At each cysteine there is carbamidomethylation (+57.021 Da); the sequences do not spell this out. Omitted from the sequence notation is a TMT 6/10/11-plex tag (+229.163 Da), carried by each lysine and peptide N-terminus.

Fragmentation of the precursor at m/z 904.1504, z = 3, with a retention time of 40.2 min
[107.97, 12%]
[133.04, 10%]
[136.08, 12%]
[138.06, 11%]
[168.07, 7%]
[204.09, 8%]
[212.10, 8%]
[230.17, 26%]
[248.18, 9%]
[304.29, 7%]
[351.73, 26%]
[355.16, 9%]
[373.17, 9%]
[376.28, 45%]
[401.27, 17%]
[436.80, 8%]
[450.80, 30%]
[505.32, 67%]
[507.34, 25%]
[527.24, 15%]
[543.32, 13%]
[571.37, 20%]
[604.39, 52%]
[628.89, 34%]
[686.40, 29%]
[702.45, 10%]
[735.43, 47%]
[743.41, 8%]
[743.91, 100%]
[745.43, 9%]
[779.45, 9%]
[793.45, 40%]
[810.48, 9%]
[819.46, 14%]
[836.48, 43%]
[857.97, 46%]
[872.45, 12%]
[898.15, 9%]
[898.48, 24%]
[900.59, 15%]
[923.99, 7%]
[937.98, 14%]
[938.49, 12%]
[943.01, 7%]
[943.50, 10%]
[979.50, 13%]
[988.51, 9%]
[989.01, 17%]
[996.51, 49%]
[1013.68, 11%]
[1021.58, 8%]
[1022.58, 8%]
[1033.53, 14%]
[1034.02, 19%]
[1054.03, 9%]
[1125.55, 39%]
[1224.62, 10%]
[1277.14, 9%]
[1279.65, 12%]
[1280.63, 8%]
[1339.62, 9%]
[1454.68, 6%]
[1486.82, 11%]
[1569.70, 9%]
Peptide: KDVVIQDDDVECTMVEK
Confidence: firm, 99%
Mods: only the fixed ones | Formula: C107[13C]12H199N24[15N]3O39S2 | Error: +4.4 ppm | Intensity explained: 76% | Backbone bonds with an ion: 15 of 16 | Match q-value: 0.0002
Explained peaks:
  743.91 b9 2+
  505.32 y2
  604.39 y3
  996.51 y6
  735.43 y4
  857.97 b11 2+
  376.28 y1
  836.48 y5
  793.45 b10 2+
  1125.55 y7
  628.89 b7 2+
  450.80 b4 2+
  686.40 b8 2+
  230.17 intact tag
  351.73 b2 2+
  507.34 b5 2+
  898.48 parent-NH3 3+
  571.37 b6 2+
  401.27 b3 2+
  989.01 b13 2+ iso1
  900.59 b4
  819.46 y5-NH3
  937.98 b12 2+
  979.50 b13-H2O 2+
  1013.68 b5
  1486.82 b9
  1224.62 y8
  133.04 C(cam) immonium
  702.45 b2
  898.15 parent-H2O 3+
  1054.03 b14 2+
  1569.70 y11
  988.51 b13 2+
  1454.68 y10

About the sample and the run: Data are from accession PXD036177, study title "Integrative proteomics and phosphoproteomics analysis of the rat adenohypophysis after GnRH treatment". The material is from Rattus norvegicus. Recorded for this sample: material: adenohypophysis; multiplexed conditions: negative control and GnRH (gonadorelin) treated. The peptides come from proteins digested with trypsin. The instrument was Q Exactive HF, and the fragmentation method was HCD.